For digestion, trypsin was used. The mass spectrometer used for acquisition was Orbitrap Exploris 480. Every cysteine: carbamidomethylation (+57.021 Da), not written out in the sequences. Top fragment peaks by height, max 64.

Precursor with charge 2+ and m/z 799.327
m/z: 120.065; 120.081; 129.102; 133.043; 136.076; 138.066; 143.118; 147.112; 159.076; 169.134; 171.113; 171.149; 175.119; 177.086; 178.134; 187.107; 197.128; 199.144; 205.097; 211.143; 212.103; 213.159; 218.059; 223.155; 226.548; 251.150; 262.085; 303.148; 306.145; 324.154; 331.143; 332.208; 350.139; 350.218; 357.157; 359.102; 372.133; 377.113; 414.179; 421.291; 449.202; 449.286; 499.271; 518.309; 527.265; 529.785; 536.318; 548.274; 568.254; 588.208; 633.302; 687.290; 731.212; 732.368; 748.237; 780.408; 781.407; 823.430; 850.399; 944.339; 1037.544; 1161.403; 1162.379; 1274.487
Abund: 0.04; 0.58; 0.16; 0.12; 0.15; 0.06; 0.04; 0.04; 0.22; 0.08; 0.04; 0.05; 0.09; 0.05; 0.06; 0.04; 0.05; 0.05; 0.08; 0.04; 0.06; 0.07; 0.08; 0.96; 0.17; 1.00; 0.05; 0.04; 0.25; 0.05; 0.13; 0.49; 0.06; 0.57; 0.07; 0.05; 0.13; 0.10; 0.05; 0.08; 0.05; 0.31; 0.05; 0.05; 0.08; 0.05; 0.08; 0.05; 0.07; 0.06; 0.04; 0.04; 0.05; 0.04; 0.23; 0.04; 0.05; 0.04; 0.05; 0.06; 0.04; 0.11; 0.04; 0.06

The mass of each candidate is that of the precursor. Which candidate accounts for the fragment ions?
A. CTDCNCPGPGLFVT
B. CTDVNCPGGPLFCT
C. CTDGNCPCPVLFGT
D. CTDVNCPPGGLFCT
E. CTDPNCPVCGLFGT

The answer is E. Tally of matched b and y ions: 4 for A, 3 for B, 8 for C, 3 for D and 10 for E.

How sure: very high, 99%
Annotation:
- y1, 120.065
- y2, 177.086
- y3, 324.154
- y8, 850.399
- b2, 262.085
- b3, 377.113
- b5, 588.208
- b6, 748.237
- b10, 1161.403
- b11, 1274.487
- y2-H2O, 159.076
- y3-H2O, 306.145
- b3-H2O, 359.102
- b6-NH3, 731.212
- a1, 133.043
- int. CGL, 331.143
- int. CPV, 357.157
- int. PNC, 372.133
- int. PVCG, 414.179
- int. PVCGL, 527.265
- int. PNCPV, 568.254
- immonium F, 120.081